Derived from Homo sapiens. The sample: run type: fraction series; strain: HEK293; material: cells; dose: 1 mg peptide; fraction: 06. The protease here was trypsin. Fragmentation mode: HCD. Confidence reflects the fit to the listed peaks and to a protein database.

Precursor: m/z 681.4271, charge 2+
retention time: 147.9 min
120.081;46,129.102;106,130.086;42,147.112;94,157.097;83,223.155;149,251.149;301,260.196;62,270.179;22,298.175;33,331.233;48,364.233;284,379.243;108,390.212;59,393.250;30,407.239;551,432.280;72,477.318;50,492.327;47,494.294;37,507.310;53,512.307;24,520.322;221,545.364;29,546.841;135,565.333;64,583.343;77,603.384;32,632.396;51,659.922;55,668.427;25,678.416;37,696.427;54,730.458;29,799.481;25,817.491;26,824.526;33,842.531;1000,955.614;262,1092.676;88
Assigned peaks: 147.11 (y1), 260.20 (y2), 331.23 (y3), 432.28 (y4), 545.36 (y5), 632.40 (y6), 842.53 (y8), 955.61 (y9), 1092.68 (y10), 546.84 (y10²⁺), 603.38 (y11²⁺), 157.10 (b1), 270.18 (b2), 407.24 (b3), 520.32 (b4), 730.46 (b6), 817.49 (b7), 130.09 (y1-NH3), 824.53 (y8-H2O), 799.48 (b7-H2O), 507.31 (b9-H2O²⁺), 129.10 (a1), 379.24 (a3), 492.33 (a4), 223.16 (internal LH-CO), 251.15 (internal LH), 298.18 (internal PLS), 364.23 (internal LHL), 512.31 (internal PLSLT), 583.34 (internal PLSLTA)
Likeliest peptide: (+43.01)-LLHLPLSLTALK
Confidence in the match: confident, 99%
PTMs: carbamylation on the N-terminus
Molecular formula: C64H112N16O16
Calculated mass: 1360.8442 Da
Mass error: -3.4 ppm
Cleavages seen: 10 of 11
Protein: Leucine-rich repeat-containing protein 1 (LRRC1, Q9BTT6)
Residues: 370-381
Organism: Homo sapiens
Observed mass: 1360.840 Da